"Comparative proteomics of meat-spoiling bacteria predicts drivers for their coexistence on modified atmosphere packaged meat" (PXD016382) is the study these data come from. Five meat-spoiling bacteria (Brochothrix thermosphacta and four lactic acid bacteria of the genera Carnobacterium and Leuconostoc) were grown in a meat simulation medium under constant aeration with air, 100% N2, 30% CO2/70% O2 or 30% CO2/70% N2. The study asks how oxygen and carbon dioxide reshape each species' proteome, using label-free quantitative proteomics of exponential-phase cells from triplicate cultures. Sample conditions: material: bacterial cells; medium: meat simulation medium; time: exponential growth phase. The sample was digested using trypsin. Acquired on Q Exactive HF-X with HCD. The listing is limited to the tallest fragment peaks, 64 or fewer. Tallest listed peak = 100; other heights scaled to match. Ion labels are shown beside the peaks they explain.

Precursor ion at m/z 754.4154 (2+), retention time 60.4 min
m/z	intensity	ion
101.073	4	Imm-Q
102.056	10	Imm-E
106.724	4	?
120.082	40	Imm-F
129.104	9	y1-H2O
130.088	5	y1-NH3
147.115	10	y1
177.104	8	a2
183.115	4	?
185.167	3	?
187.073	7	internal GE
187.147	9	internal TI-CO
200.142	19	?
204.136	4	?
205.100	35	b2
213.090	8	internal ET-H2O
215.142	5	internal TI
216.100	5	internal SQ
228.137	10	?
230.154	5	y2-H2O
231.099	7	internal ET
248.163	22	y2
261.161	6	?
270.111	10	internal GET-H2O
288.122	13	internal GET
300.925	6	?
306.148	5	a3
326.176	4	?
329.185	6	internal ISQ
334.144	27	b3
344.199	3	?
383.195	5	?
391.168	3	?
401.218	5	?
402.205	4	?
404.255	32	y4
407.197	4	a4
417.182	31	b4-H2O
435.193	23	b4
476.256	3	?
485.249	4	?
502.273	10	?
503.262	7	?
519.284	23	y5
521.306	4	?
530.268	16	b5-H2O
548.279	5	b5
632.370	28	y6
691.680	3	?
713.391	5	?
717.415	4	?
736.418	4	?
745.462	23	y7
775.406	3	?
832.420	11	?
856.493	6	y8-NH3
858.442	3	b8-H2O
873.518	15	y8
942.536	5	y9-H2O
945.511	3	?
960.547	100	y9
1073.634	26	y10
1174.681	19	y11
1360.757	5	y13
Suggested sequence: FGETISQIIDGVTK
Est. probability: 0.99
Chemical formula: C67H110N16O23
Calculated mass: 1506.7930 Da
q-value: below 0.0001
Neutral mass: 1506.816 Da
Order not fixed by the main ion series: G11-V12